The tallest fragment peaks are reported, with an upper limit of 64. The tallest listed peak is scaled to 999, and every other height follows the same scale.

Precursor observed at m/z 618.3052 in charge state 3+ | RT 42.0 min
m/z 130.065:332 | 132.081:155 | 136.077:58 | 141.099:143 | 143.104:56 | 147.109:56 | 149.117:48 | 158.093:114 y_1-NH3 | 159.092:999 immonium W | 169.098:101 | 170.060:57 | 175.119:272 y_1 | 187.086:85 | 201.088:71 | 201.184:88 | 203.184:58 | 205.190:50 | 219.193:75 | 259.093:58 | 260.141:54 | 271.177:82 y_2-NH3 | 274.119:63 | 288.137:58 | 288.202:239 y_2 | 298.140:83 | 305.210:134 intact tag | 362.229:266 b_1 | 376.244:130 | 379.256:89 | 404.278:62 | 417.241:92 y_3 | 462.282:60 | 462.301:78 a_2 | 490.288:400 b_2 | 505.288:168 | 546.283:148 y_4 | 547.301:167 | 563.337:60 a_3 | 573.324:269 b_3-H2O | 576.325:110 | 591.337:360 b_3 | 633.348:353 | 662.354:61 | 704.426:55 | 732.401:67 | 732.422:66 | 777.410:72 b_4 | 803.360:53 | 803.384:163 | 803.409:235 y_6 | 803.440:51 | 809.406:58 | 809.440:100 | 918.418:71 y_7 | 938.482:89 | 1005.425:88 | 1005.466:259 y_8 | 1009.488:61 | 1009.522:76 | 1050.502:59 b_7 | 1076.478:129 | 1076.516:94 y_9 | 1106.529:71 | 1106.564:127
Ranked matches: {"[+304.2054]-GQTWASDWAEELR": "99%"}
Theoretical neutral mass: 1851.9058 Da | Precursor mass error: -6.5 ppm | Matched intensity: 51% | Bond coverage: 11 of 12 | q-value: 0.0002 | Protein: 2-hydroxyacyl-CoA lyase 2 (ILVBL, A0ABI7ZVR3) | Protein positions: 472-484 | Residues the ladder does not order: W8-A9

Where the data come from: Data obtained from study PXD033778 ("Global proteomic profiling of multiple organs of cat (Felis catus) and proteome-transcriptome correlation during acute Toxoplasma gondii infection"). Biological source: Felis catus. Proteins were digested with trypsin. The instrument in this experiment was TripleTOF 5600.